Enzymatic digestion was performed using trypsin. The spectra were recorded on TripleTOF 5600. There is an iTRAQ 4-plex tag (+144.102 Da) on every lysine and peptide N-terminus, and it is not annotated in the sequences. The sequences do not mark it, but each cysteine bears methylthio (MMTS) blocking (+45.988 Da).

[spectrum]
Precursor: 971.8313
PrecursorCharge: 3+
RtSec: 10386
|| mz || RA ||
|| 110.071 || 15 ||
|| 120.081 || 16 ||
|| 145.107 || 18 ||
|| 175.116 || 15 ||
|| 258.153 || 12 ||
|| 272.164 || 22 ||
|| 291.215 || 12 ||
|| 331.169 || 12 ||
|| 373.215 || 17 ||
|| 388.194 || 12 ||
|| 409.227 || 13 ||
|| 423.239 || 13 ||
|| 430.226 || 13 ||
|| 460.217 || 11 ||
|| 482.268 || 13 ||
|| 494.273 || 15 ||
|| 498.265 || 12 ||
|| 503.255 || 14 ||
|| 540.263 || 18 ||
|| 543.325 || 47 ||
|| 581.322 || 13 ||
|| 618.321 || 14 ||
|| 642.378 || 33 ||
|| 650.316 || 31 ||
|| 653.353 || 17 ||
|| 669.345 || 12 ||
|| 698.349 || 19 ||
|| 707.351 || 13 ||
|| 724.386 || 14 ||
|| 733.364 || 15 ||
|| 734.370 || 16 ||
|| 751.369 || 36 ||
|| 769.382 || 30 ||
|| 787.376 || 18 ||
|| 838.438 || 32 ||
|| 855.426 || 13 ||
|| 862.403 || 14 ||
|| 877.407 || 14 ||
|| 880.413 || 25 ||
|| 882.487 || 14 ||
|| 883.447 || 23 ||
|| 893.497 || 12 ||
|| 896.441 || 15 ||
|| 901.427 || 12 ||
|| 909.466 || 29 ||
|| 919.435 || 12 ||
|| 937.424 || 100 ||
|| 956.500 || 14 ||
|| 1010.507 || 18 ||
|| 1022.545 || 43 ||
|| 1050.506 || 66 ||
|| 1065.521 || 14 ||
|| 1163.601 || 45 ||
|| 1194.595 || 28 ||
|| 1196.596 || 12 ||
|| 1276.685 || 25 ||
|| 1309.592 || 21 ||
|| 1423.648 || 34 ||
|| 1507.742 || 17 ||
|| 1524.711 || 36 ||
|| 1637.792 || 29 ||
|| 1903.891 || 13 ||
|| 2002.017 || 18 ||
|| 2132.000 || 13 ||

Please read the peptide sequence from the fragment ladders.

The neutral mass is 2912.472 Da for the 3+ precursor at m/z 971.8313.

y ions, from the C-terminus, starting at water plus a proton (19.018):
y1 175.116: +156.098 = R
y2 272.164: +97.048 = P
y3 409.227: +137.063 = H
y4 540.263: +131.036 = M
y5 653.353: +113.090 = L/I
y6 724.386: +71.033 = A
y7 838.438: +114.052 = N
y8 909.466: +71.028 = A
y9 1022.545: +113.079 = L/I
y11 1194.595: +172.050 = a gap (could be D + G, in either order)
y13 1423.648: +229.053 = a gap (could be D + N, in either order)
y14 1524.711: +101.063 = T
y15 1637.792: +113.081 = L/I
Whole peptide (MH+) minus the last y ion: 1275.69 = unidentified residues

The b series goes from the N-terminus, and its starting value is a proton (1.007):
b2 373.215: +372.208 = a gap (could be D + L/I, or E + V, or M + P, or N + N, after taking off the terminal +144.10, in either order)
b4 650.316: +277.101 = a gap (could be N + Y, in either order)
b5 751.369: +101.053 = T
b6 880.413: +129.044 = E
b7 937.424: +57.011 = G
b8 1050.506: +113.082 = L/I
b9 1163.601: +113.095 = L/I
b10 1276.685: +113.084 = L/I

These singly charged ions give only part of the sequence: <gap 372.208><gap 277.101>TEGLLLLT<gap 229.053><gap 172.050>LANALMHPR. I and L are not distinguished.

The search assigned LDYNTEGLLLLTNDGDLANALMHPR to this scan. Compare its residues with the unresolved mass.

The gap of 372.208 is [+144.1021]-LD, calculated 372.213.
The gap of 277.101 is YN, calculated 277.106.
The gap of 229.053 is ND, calculated 229.070.
The gap of 172.050 is GD, calculated 172.048.
The whole peptide comes to 2912.482 Da, against 2912.472 measured.

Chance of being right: 0.99
Peak labels: y1+ = 175.116, y2+ = 272.164, y3+ = 409.227, y4+ = 540.263, y5+ = 653.353, y6+ = 724.386, y7+ = 838.438, y8+ = 909.466, y9+ = 1022.545, y11+ = 1194.595, y13+ = 1423.648, y14+ = 1524.711, y15+ = 1637.792, b2+ = 373.215, b4+ = 650.316, b5+ = 751.369, b6+ = 880.413, b7+ = 937.424, b8+ = 1050.506, b9+ = 1163.601, b10+ = 1276.685, y6-NH3+ = 707.351, y9-NH3++ = 503.255, b5-H2O+ = 733.364, b6-H2O+ = 862.403, b7-H2O+ = 919.435, H immonium = 110.071, intact tag = 145.107